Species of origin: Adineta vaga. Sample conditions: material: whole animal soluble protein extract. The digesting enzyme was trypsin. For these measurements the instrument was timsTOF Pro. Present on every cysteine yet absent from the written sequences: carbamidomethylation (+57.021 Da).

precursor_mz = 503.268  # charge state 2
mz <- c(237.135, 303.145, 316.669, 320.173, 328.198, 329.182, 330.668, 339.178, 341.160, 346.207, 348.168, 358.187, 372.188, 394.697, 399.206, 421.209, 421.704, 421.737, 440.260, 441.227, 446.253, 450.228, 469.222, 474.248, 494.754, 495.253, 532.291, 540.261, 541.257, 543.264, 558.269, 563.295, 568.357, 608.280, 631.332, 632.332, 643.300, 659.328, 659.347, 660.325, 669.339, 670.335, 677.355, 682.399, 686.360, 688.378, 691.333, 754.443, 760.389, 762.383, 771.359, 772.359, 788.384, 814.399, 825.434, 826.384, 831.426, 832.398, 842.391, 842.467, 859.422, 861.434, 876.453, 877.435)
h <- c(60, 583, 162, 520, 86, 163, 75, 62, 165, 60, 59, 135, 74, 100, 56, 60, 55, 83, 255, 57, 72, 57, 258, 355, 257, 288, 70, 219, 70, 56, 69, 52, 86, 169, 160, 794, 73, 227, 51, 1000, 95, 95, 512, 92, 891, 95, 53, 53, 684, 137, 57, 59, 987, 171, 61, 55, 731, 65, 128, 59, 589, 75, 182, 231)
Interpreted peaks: 303.145 is b2-NH3 | 320.173 is b2 | 328.198 is y3-H2O | 329.182 is y3-NH3 | 330.668 is b5^2 | 341.160 is int. PGW | 346.207 is y3 | 394.697 is b6^2 | 421.209 is b7-H2O^2 | 421.704 is b7-NH3^2 | 421.737 is y7^2 | 446.253 is a4 | 469.222 is int. PGWQ | 474.248 is b4 | 494.754 is p-NH3^2 | 495.253 is p-NH3^2 iso1 | 532.291 is y4 | 540.261 is int. PGWQA | 632.332 is a5 | 643.300 is b5-NH3 | 660.325 is b5 | 669.339 is y6-NH3 | 686.360 is y6 | 760.389 is a6 | 771.359 is b6-NH3 | 788.384 is b6 | 825.434 is y7-NH3 | 831.426 is a7 | 842.391 is b7-NH3 | 842.467 is y7 | 859.422 is b7
Matches:
* YRPGWQAK 0.99
Modified residues: none | Chemical formula: C47H68N14O11 | Calculated monoisotopic mass: 1004.5192 Da | Explained intensity: 72% | Stretches of unproven order: P3-G4